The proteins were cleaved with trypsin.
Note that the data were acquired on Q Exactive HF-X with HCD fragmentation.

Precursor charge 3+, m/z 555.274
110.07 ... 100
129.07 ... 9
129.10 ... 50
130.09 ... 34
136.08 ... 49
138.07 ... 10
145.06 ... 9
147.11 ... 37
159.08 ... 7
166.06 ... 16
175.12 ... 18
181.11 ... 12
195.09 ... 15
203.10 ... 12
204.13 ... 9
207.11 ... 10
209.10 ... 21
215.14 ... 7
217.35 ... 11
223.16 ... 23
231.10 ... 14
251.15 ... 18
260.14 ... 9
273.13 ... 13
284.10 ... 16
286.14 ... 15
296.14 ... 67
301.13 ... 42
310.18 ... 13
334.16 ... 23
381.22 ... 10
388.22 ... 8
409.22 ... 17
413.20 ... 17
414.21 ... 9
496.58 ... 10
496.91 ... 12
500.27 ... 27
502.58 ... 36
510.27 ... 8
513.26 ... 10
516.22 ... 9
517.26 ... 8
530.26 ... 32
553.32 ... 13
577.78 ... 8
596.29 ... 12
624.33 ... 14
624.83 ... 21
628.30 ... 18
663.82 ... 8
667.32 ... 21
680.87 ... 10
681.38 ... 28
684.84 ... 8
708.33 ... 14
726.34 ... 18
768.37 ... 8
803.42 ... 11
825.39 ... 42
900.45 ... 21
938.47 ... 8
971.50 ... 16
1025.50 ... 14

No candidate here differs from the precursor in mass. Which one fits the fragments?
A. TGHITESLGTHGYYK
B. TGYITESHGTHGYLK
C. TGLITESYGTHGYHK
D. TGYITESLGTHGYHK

A; TGHITESLGTHGYYK. Count of matched b and y ions: 20 for A, 2 for B, 2 for C and 2 for D.

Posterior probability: 0.99
Ion assignments:
mz,ion
110.07,immonium H
296.14,b(3)
129.10,y(1)-H2O
136.08,immonium Y
825.39,y(7)
147.11,y(1)
502.58,y(13)³⁺
130.09,y(1)-NH3
530.26,y(4)
334.16,y(5)²⁺
223.16,int(HI-CO)
667.32,y(5)
628.30,y(11)²⁺
251.15,int(HI)
726.34,b(7)
413.20,y(7)²⁺
409.22,b(4)
195.09,int(GH)
1025.50,y(9)
708.33,b(7)-H2O
231.10,int(TE)
310.18,y(2)
596.29,b(12)²⁺
203.10,int(TE-CO)
513.26,y(9)²⁺
381.22,a(4)
577.78,y(10)²⁺
684.84,y(12)²⁺
768.37,y(6)
510.27,b(5)
938.47,y(8)
159.08,b(2)
215.14,int(IT)